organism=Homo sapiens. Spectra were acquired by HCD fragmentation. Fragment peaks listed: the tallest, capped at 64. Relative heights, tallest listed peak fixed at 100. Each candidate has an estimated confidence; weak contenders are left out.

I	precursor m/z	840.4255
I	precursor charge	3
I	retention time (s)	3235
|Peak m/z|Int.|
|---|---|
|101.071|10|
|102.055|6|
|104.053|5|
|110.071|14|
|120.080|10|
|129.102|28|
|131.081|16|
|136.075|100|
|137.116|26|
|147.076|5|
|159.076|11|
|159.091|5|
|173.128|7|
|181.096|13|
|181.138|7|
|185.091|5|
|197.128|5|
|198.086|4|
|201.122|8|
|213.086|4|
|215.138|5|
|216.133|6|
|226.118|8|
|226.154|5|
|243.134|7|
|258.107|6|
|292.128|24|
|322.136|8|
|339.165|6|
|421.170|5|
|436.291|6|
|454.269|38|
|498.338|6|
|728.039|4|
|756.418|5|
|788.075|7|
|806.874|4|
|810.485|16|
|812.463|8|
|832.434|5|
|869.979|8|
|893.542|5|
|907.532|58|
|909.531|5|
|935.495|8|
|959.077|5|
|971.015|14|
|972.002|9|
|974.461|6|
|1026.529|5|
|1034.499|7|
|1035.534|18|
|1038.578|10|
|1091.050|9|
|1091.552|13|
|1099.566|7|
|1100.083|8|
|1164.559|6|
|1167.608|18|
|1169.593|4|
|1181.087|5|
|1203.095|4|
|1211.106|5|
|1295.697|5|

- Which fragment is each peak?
  498.338 [y4]; 810.485 [y7 +PTN]; 907.532 [y8 +P]; 454.269 [y8 2+]; 1038.578 [y9 +M]; 1167.608 [y10 +E]; 1295.697 [y11 +K]; 812.463 [y14 2+ +ISK]; 869.979 [y15 2+ +D]; 935.495 [y16 2+ +M]; 971.015 [y17 2+ +A]; 1035.534 [y18 2+ +E]; 1099.566 [y19 2+ +Q]; 1181.087 [y20 2+ +Y]; 159.076 [b2 +SA]; 322.136 [b3 +Y]; 806.874 [b14 2+]; 1026.529 [y18-H2O 2+]; 1091.050 [y19-NH3 2+]; 131.081 [a2]; 173.128 [internal-IS-CO]; 201.122 [internal-IS]; 216.133 [internal-SK]; 258.107 [internal-QE]; 292.128 [internal-YQ]; 421.170 [internal-YQE]; 101.071 [imm. Q]; 102.055 [imm. E]; 104.053 [imm. M]; 136.075 [imm. Y]; 1091.552 [y19-NH3 2+ isotope]

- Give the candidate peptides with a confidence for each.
  SAYQEAMDISKKEMPPTNPIRL, probability 0.99

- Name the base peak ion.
  The ion observed at m/z 136.075 is imm. Y. It represents the immonium ion of tyrosine.

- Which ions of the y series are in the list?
  y4, y7, y8, y9, y10, y11, y14, y15, y16, y17, y18, y19 and y20.

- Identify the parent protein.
  14-3-3 protein sigma (SFN, P31947), residues 149 to 170.